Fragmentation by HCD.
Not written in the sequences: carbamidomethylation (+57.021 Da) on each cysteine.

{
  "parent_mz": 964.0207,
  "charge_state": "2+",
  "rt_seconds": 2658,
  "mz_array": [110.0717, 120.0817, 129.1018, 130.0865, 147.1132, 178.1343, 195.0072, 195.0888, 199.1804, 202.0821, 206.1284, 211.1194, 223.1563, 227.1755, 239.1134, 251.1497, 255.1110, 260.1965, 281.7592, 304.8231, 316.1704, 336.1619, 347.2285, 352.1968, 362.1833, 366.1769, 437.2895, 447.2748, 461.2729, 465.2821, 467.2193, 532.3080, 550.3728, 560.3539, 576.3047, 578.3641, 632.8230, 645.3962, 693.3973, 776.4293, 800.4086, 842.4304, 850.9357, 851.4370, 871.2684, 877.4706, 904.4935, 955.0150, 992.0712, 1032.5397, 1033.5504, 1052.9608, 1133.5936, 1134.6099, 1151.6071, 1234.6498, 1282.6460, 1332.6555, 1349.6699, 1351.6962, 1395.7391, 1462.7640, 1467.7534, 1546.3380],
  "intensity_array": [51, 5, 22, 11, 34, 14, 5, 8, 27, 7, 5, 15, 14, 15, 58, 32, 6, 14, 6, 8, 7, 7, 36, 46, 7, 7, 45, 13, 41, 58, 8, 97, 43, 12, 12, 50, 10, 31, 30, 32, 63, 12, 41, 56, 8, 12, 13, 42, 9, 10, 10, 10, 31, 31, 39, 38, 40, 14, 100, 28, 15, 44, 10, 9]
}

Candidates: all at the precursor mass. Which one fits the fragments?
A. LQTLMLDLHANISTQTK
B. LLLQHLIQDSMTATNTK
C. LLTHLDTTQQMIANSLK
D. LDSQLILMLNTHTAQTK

Candidate C: LLTHLDTTQQMIANSLK. How many b and y ions match? 1 for A, 3 for B, 23 for C and 1 for D.

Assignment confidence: confident
Assignments:
* 147.1132 = y1
* 260.1965 = y2
* 347.2285 = y3
* 461.2729 = y4
* 532.3080 = y5
* 645.3962 = y6
* 776.4293 = y7
* 904.4935 = y8
* 1032.5397 = y9
* 1133.5936 = y10
* 1234.6498 = y11
* 1349.6699 = y12
* 1462.7640 = y13
* 800.4086 = y14(2+)
* 850.9357 = y15(2+)
* 227.1755 = b2
* 465.2821 = b4
* 578.3641 = b5
* 693.3973 = b6
* 1151.6071 = b10
* 576.3047 = b10(2+)
* 1282.6460 = b11
* 1395.7391 = b12
* 129.1018 = y1-18
* 130.0865 = y1-17
* 1332.6555 = y12-17
* 842.4304 = y15-17(2+)
* 447.2748 = b4-18
* 560.3539 = b5-18
* 877.4706 = b8-18
* 632.8230 = b11-18(2+)
* 199.1804 = a2
* 437.2895 = a4
* 550.3728 = a5
* 955.0150 = prec-18(2+)
* 202.0821 = int. NS
* 211.1194 = int. TH-28
* 223.1563 = int. HL-28
* 239.1134 = int. TH
* 251.1497 = int. HL
* 316.1704 = int. MIA
* 352.1968 = int. LTH
* 366.1769 = int. HLD
* 110.0717 = Imm-H
* 851.4370 = y15(2+) isotope
* 1033.5504 = y9 isotope